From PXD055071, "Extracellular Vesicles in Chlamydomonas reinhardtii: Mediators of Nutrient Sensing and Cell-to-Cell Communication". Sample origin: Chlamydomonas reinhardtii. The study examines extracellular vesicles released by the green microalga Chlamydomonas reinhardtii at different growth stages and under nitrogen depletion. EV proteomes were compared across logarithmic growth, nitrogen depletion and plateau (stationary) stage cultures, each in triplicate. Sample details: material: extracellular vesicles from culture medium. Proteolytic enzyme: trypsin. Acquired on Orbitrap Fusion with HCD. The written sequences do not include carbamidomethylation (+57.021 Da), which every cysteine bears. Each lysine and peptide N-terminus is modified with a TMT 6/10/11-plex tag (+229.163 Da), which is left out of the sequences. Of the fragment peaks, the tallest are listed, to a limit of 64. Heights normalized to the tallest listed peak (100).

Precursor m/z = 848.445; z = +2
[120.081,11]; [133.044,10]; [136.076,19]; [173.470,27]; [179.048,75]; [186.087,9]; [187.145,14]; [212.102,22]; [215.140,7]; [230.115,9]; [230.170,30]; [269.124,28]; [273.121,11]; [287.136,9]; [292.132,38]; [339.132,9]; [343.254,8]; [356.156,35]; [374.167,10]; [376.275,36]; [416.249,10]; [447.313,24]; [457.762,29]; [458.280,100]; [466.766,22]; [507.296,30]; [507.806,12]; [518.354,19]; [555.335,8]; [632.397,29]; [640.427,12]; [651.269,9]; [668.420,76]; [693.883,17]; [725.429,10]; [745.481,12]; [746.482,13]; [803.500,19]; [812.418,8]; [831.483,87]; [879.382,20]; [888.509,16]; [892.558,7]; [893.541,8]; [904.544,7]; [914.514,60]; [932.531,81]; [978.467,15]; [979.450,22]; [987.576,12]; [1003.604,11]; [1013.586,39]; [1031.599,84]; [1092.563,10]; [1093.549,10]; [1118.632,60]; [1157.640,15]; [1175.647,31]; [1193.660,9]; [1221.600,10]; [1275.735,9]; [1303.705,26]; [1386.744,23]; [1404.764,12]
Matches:
  LDPLYTVSGQTIC [high, 99%]
Chemical formula: C72[13C]4H123N16[15N]O24S
Explained intensity: 65%
Backbone bonds with an ion: 12 of 12
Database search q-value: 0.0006
Protein: Pherophorin domain-containing protein (CHLRE_17g710300v5, A0A2K3CPL3)
Location: 75-87
Protein's organism: Chlamydomonas reinhardtii
Order taken from the database: none
Explained peaks: 133.044 = Imm-C(cam); 136.076 = Imm-Y; 179.048 = y1; 186.087 = int. GQ; 187.145 = int. TI-CO; 212.102 = int. QT-H2O; 215.140 = int. TI; 230.115 = int. QT; 230.170 = whole tag; 269.124 = int. GQT-H2O; 273.121 = int. SGQ; 287.136 = int. GQT; 292.132 = y2; 343.254 = b1; 374.167 = int. SGQT; 458.280 = b2; 555.335 = b3; 640.427 = a4; 668.420 = b4; 831.483 = b5; 914.514 = b6-H2O; 932.531 = b6; 1003.604 = a7; 1013.586 = b7-H2O; 1031.599 = b7; 1118.632 = b8; 1157.640 = b9-H2O; 1175.647 = b9; 1303.705 = b10; 1386.744 = b11-H2O; 1404.764 = b11